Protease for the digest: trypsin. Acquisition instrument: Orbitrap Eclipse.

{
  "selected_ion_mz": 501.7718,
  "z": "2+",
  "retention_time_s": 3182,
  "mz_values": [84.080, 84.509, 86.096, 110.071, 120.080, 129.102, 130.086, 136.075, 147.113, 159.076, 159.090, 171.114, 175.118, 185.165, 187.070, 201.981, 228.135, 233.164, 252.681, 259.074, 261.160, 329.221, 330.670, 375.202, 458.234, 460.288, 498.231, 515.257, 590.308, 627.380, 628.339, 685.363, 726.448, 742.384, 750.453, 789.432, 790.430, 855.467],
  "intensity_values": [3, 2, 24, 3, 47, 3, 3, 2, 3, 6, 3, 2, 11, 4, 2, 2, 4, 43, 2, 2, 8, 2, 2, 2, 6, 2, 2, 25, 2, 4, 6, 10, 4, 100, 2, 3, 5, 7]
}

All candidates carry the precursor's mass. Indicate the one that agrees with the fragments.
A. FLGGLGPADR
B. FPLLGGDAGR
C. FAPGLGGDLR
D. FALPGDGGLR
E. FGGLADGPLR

The answer is A, FLGGLGPADR. Ion matches (b and y): 9 for A, 2 for B, 2 for C, 2 for D and 4 for E.

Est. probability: 0.99
Fragment annotation: 175.12 -> y1, 458.23 -> y4, 515.26 -> y5, 628.34 -> y6, 685.36 -> y7, 742.38 -> y8, 855.47 -> y9, 261.16 -> b2, 375.20 -> b4, 498.23 -> y5-NH3, 233.16 -> a2, 159.08 -> int AD-CO, 171.11 -> int LG, 187.07 -> int AD, 228.14 -> int LGG, 86.10 -> imm(L/I), 120.08 -> imm(F)